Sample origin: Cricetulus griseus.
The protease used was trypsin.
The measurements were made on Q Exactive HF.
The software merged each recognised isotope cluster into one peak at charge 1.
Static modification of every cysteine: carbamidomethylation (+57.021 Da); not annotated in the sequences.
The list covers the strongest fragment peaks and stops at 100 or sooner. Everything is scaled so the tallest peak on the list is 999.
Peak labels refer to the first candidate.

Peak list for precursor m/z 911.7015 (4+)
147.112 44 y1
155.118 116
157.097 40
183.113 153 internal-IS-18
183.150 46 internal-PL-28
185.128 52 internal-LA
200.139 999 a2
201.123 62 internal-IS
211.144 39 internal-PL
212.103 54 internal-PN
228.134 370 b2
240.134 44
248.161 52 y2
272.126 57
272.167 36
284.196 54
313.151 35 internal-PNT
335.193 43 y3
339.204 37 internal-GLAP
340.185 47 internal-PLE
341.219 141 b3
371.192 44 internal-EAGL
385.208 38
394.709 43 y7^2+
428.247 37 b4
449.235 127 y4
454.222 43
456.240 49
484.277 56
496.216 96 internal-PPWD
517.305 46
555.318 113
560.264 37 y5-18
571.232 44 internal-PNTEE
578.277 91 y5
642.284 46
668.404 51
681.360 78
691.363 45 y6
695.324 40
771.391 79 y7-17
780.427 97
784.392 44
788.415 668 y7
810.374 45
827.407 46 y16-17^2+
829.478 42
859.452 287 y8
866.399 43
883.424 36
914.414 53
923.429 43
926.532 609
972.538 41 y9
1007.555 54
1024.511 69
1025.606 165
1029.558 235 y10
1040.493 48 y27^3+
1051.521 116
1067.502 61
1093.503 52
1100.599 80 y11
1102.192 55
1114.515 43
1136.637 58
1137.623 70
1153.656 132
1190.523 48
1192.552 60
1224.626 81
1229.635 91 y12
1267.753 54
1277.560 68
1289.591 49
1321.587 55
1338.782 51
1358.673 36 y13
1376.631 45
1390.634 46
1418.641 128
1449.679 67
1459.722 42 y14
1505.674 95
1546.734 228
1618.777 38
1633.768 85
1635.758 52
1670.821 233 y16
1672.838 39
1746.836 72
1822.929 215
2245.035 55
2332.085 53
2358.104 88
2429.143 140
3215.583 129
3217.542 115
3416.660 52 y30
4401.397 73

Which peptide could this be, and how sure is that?
NIISPPWDFRDFEVEKPNTEEAGLAPLENSTK (confident, 99%)

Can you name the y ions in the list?
y1, y2, y3, y4, y5, y6, y7, y8, y9, y10, y11, y12, y13, y14, y16, y27 and y30.

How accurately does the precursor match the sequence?
Taking 911.7033 as the calculated m/z, the error equals -2.0 ppm.